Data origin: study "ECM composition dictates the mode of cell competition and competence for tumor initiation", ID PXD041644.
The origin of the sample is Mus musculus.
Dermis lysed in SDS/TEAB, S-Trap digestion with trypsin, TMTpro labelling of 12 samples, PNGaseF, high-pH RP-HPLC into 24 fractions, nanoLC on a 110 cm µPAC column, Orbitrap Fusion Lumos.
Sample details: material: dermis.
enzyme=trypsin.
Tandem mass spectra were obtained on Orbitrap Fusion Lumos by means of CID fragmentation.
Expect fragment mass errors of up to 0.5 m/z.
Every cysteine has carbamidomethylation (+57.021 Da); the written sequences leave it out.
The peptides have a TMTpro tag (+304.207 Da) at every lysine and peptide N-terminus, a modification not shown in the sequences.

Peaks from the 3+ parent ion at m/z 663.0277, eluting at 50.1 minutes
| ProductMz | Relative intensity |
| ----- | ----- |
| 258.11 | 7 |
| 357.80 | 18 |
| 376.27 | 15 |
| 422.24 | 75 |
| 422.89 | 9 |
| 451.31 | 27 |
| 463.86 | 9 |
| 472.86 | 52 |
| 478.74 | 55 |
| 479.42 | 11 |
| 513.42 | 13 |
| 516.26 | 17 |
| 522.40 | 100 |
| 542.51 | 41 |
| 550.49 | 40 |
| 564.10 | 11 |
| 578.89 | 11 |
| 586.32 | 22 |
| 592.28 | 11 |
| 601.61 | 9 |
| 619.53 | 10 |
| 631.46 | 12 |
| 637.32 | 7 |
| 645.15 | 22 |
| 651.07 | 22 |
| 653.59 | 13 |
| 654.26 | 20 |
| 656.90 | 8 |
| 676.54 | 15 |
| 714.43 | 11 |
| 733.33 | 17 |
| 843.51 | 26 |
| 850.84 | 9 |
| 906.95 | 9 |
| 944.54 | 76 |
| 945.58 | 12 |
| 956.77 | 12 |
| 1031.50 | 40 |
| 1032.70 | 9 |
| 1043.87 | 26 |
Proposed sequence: APLQELSPTEEEALR
Probability: 99%
Elemental formula: C80[13C]7H144N20[15N]2O30
Calculated monoisotopic mass: 1986.0594 Da
Error: +0.9 ppm
Bonds covered: 8 of 14
Organism: Mus musculus
Residues the ladder does not order: P2-L3, P8-A13
Peak assignments:
522.40 b7^2+
944.54 y8
422.24 b5^2+
472.86 y8^2+
1031.50 y9
843.51 b5
586.32 b3
516.26 y9^2+
376.27 b1
513.42 b7-H2O^2+
956.77 b6
945.58 y8 iso1
714.43 b4
850.84 b13^2+
1032.70 y9 iso1
906.95 b14^2+
463.86 y8-H2O^2+
637.32 y11^2+